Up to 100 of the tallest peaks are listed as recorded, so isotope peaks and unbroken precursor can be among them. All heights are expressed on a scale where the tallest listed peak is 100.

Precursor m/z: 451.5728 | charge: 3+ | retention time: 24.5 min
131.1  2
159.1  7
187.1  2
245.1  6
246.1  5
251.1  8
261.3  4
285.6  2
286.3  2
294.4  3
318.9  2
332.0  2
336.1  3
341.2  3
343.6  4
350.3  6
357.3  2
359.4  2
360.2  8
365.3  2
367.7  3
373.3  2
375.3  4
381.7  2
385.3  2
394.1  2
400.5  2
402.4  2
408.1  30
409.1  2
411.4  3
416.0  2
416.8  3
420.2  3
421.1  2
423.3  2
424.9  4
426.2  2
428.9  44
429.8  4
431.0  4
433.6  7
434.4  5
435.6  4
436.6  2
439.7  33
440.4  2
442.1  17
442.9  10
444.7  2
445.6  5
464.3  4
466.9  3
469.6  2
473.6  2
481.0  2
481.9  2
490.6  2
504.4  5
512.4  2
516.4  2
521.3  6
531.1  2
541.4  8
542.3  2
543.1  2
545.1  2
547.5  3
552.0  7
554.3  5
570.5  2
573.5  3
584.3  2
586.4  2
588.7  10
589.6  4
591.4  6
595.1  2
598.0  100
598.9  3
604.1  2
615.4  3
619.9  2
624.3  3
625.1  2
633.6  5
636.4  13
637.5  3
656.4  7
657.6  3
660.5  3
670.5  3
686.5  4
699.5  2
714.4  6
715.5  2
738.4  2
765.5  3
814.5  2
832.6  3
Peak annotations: 408.1 is y3 +FNK; 521.3 is y4 +L; 636.4 is y5 +D; 765.5 is y6 +E; 598.0 is y10++; 159.1 is b2 +SA; 409.1 is y3 M+1; 637.5 is y5 M+1
Best candidate: SATKVTEDLFNK - very high
Mods: none | Theoretical neutral mass: 1351.6983 Da | Precursor error: -1.3 ppm | Explained intensity: 30% | Cleavages seen: 5 of 11 | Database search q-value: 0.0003 | From protein: D-3-phosphoglycerate dehydrogenase (serA, P35136) | Residues: 48-59 | Observed mass: 1351.697 Da

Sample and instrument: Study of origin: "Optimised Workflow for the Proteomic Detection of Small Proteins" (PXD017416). The sample was prepared from Bacillus subtilis subsp. subtilis str. 168. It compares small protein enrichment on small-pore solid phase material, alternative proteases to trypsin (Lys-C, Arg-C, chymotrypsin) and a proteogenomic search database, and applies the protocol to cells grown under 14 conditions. The sample: strain: 168 trp+; material: cells (intracellular proteins); extract: Arg-C digest; method: LTQ Orbitrap Elite, CID. The proteins had been digested by trypsin. Fragmentation | CID. Fragments were measured at unit resolution, so match them within 0.5 m/z.